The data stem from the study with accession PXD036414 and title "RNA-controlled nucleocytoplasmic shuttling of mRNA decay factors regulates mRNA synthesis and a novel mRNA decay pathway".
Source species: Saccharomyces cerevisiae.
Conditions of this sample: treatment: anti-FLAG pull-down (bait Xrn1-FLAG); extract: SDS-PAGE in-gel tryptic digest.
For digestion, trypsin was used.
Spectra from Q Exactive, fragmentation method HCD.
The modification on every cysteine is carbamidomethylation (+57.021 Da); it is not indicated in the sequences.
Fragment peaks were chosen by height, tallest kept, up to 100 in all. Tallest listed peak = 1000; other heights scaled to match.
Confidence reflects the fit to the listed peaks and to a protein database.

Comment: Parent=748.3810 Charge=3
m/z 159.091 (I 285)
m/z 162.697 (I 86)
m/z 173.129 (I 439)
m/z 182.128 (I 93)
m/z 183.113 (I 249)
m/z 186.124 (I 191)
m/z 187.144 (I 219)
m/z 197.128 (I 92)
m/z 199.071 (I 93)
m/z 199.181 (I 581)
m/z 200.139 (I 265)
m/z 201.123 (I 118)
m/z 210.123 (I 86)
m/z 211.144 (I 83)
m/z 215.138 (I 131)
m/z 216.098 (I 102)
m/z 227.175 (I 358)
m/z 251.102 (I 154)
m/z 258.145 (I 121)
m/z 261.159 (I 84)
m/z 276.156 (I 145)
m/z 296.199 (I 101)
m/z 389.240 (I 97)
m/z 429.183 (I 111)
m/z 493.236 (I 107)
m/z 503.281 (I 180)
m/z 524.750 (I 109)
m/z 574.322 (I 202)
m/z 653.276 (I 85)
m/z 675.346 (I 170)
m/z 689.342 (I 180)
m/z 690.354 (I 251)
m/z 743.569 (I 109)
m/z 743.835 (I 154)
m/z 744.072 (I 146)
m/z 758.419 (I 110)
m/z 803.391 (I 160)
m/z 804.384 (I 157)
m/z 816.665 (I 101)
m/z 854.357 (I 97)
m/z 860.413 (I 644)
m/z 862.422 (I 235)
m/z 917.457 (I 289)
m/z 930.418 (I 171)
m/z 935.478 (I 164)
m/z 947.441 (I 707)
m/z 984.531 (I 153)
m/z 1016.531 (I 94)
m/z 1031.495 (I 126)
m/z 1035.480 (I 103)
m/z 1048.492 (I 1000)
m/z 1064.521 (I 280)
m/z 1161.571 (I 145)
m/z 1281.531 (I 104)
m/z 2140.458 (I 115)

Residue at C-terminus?
Lysine (K).

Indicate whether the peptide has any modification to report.
No modification to report.

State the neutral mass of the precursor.
A neutral mass of 2242.121 Da follows from (m/z − 1.00728) × 3.

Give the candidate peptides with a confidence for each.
{"ILSYLEESFITSGNDANIEK": "90%"}

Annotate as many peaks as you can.
* 173.129 = LS-CO internal
* 183.113 = LS-H2O internal
* 187.144 = IT-CO internal
* 197.128 = IT-H2O internal
* 199.181 = a2
* 201.123 = LS internal
* 215.138 = IT internal
* 227.175 = b2
* 251.102 = SY internal
* 258.145 = y2-H2O
* 261.159 = FI internal
* 276.156 = y2
* 296.199 = b3-H2O
* 389.240 = y3
* 503.281 = y4
* 524.750 = y10++
* 574.322 = y5
* 689.342 = y6
* 803.391 = y7
* 860.413 = y8
* 917.457 = b8-H2O
* 930.418 = y9-NH3
* 935.478 = b8
* 947.441 = y9
* 1048.492 = y10
* 1064.521 = b9-H2O
* 1161.571 = y11

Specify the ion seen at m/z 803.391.
m/z 803.391, ion y7, the last 7 residues (NDANIEK), charge 1+.

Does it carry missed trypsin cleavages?
There are none.

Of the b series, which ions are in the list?
b2 and b8.